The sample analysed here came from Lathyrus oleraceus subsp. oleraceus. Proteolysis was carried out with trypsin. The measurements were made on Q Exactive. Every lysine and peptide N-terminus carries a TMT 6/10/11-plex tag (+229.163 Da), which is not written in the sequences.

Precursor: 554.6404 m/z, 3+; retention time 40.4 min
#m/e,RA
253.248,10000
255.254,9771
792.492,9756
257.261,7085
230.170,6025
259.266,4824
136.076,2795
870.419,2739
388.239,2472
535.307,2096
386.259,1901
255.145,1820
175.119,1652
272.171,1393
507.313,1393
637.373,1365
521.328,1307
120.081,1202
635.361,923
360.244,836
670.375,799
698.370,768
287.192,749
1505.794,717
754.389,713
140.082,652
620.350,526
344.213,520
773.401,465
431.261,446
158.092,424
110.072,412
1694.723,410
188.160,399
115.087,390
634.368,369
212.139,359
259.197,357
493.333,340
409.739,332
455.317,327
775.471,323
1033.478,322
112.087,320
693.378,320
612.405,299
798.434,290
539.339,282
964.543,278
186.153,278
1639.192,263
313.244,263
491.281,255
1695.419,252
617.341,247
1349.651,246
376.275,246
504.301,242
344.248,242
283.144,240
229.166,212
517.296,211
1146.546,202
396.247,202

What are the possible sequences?
GTFYGN[Deamidated]YKPR
ID confidence: confident

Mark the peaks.
y(4): 792.492
cleaved tag: 230.170
imm(Y): 136.076
b(6): 870.419
b(2): 388.239
b(3): 535.307
y(2)-NH3: 255.145
y(1): 175.119
y(2): 272.171
a(3): 507.313
imm(F): 120.081
a(2): 360.244
a(4): 670.375
b(4): 698.370
b(1): 287.192
y(1)-NH3: 158.092
a(1): 259.197
y(4)-NH3: 775.471
b(7): 1033.478
imm(R-NH3): 112.087
int(GN[Deamidated]YK): 693.378
y(3)-NH3: 612.405
y(6): 964.543
b(3)-H2O: 517.296

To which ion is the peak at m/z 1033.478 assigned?
Ion: b(7). m/z: 1033.478. Corresponds to the first 7 residues (GTFYGNY), charge 1+.

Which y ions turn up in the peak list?
y1, y2, y4 and y6.

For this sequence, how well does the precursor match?
Referenced to the computed m/z of 554.6399, the error is +0.9 ppm.